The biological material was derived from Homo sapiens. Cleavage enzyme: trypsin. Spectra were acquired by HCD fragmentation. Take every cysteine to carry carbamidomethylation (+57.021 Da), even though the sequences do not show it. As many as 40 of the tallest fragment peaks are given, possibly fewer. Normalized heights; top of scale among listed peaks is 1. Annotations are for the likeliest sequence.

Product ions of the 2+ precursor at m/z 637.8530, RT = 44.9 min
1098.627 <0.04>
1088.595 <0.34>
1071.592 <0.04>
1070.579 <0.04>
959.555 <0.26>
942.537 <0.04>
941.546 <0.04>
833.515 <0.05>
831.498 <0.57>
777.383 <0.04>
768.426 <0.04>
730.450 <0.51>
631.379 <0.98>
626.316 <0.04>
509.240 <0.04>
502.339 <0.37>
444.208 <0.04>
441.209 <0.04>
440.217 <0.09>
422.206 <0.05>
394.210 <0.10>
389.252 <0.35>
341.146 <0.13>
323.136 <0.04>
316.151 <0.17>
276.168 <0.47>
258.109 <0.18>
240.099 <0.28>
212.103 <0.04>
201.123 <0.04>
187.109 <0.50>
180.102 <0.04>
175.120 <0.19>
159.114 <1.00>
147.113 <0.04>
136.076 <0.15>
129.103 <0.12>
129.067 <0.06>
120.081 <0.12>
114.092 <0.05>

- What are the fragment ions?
  y1 +R	175.120
y2 +T	276.168
y3 +L	389.252
y4 +L	502.339
y5 +E	631.379
y6 +V	730.450
y7 +T	831.498
y8 +Q	959.555
y9 +Q(+0.98)	1088.595
b2 +SV	187.109
b3 +Q(+0.98)	316.151
b4 +Q	444.208
y8-18	941.546
y8-17	942.537
y9-18	1070.579
b6-18	626.316
a2	159.114
int TV	201.123
int Q(+0.98)Q	258.109

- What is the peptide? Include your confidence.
  SVQ(+0.98)QTVELLTR
Conf.: firm
Other possibilities: nothing close

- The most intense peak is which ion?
  It is a2 at m/z 159.114: the first 2 residues (SV), charge 1+, minus CO.

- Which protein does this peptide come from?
  Mediator of RNA polymerase II transcription subunit 20 (MED20, Q9H944), residues 16 to 26.